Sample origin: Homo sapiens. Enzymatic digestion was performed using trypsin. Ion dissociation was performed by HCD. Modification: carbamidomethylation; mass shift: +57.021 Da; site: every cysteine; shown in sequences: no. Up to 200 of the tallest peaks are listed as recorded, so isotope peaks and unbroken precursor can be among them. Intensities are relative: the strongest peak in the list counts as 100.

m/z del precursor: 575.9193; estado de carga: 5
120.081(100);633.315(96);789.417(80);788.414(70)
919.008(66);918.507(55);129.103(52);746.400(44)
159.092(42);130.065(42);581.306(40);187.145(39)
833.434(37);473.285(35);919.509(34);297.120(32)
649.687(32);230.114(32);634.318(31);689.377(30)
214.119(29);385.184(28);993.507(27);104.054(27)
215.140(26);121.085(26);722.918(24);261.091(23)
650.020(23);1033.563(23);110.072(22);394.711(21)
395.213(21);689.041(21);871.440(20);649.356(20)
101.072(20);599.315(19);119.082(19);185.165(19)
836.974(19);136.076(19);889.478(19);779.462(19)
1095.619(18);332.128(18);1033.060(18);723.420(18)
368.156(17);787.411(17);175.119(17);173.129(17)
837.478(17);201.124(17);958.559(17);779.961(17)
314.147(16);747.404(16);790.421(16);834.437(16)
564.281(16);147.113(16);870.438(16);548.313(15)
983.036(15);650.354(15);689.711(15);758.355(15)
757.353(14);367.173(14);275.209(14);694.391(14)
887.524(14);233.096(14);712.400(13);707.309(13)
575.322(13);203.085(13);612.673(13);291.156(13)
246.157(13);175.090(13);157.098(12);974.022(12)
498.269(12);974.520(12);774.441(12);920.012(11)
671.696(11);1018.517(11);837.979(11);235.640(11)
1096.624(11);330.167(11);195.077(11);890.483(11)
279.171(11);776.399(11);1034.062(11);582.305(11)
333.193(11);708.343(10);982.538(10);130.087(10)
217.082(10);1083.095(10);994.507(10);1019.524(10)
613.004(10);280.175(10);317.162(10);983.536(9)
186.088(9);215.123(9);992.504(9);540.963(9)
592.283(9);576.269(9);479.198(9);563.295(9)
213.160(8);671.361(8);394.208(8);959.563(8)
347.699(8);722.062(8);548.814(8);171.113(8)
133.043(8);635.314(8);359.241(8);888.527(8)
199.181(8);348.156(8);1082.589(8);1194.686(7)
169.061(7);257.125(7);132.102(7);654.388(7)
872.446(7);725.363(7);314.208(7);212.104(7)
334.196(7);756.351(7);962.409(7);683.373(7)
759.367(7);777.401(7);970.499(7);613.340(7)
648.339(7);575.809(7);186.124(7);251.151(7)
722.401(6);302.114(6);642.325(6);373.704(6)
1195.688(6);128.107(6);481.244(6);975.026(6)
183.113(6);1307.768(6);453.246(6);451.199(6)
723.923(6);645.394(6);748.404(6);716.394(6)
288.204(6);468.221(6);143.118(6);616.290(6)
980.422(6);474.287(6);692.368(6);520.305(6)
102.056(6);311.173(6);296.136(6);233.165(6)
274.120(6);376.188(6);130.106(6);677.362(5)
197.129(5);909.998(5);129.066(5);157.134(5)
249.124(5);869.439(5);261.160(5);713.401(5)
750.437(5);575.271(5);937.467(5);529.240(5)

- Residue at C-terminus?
  K (lysine).

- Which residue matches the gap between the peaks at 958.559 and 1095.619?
  It works out to 137.060, which fits histidine (H) (residue mass 137.059).

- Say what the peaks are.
  147.113 y1 +K; 275.209 y2 +K; 645.394 y5 +EQI; 774.441 y6 +E; 887.524 y7 +I; 958.559 y8 +A; 1095.619 y9 +H; 548.313 y9^2; 1194.686 y10 +V; 1307.768 y11 +L; 654.388 y11^2; 722.918 y12^2 +H; 779.462 y13^2 +I; 836.974 y14^2 +D; 918.507 y15^2 +Y; 612.673 y15^3; 982.538 y16^2 +Q; 1033.060 y17^2 +T; 689.041 y17^3; 1082.589 y18^2 +V; 722.062 y18^3; 186.088 b2 +QG; 314.147 b3 +Q; 385.184 b4 +A; 498.269 b5 +I; 599.315 b6 +T; 712.400 b7 +L; 787.411 b21^3; 129.103 y1-18; 130.087 y1-17; 909.998 y15-17^2; 974.022 y16-17^2; 169.061 b2-17; 296.136 b3-18; 297.120 b3-17; 367.173 b4-18; 368.156 b4-17; 481.244 b5-17; 581.306 b6-18; 694.391 b7-18; 776.399 b14-17^2; 101.072 a1; 257.125 internal-GQA; 314.208 internal-TLV; 529.240 internal-YDIH; 102.056 immonium E; 110.072 immonium H; 136.076 immonium Y; 130.106 y1-18+i; 548.814 y9^2+i; 582.305 b6-18+i; 613.004 y15^3+i; 613.340 y15^3+2i; 689.377 y17^3+i; 689.711 y17^3+2i; 713.401 b7+i; 722.401 y18^3+i; 723.420 y12^2+i; 723.923 y12^2+2i; 779.961 y13^2+i; 837.478 y14^2+i; 837.979 y14^2+2i; 888.527 y7+i; 919.008 y15^2+i; 919.509 y15^2+2i; 920.012 y15^2+3i; 959.563 y8+i; 974.520 y16-17^2+i; 975.026 y16-17^2+2i; 983.036 y16^2+i; 983.536 y16^2+2i; 1033.563 y17^2+i; 1034.062 y17^2+2i; 1083.095 y18^2+i; 1096.624 y9+i; 1195.688 y10+i

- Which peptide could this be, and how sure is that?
  QGQAITLVTQYDIHLVHAIEEQIKK - very strong

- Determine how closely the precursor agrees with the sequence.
  Calculation gives m/z 575.9193, hence an error of -0.1 ppm.

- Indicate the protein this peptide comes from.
  Probable ATP-dependent RNA helicase DDX49 (DDX49, Q9Y6V7), residues 345 to 369.